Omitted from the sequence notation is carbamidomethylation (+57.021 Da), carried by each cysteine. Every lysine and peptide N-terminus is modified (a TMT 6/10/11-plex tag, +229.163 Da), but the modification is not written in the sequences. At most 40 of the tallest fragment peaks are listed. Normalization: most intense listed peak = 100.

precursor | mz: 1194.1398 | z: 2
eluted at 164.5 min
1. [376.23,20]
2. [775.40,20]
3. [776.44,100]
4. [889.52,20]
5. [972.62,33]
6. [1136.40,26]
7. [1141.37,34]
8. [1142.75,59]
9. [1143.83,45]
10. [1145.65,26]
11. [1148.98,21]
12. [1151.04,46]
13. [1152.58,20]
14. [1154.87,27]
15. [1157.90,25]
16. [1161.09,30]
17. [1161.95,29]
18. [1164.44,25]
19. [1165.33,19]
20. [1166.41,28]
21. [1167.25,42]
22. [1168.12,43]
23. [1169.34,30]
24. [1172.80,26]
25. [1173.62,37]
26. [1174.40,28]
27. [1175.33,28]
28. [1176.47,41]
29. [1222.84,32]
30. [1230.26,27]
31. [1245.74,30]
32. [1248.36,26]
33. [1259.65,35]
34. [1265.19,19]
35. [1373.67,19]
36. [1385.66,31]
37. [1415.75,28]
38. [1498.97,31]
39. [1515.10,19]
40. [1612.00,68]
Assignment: TYDTYVGIGWLIPGMDK, probability 0.90
Mass error: +0.1 ppm
Protein match: Peptidyl-prolyl cis-trans isomerase FKBP9 (FKBP9, O95302)
Organism: Homo sapiens
Observed mass: 2386.265 Da
Labelled peaks: 376.23 (y1); 776.44 (y5); 889.52 (y6); 972.62 (b6); 1142.75 (b8); 1143.83 (b8 13C); 1245.74 (y9); 1385.66 (b10); 1415.75 (y11); 1498.97 (b11); 1515.10 (y12); 1612.00 (b12)

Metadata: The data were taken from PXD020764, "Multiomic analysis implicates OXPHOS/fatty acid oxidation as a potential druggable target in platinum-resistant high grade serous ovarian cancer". Organism(s): Homo sapiens. Paired high grade serous ovarian cancer cell lines taken from three patients before and after acquiring platinum resistance were treated with carboplatin (8 and 24 hours) or vehicle, in biological triplicate, and profiled by multiomics to find pathways linked to resistance. These runs are the acetylome of the cell lines, multiplexed as six TMT-10plex groups, each with a pooled bridge channel. Recorded for this sample: material: cells; health: high grade serous ovarian cancer; extract: acetyl-lysine peptide enrichment (acetylome); multiplexed conditions: cell line pairs (platinum-sensitive and resistant), carboplatin 8 h, 24 h or vehicle, plus bridge channel. Protease: trypsin. Instrument: Orbitrap Fusion; fragmentation: CID. The fragment scans are low resolution (about ±0.5 m/z).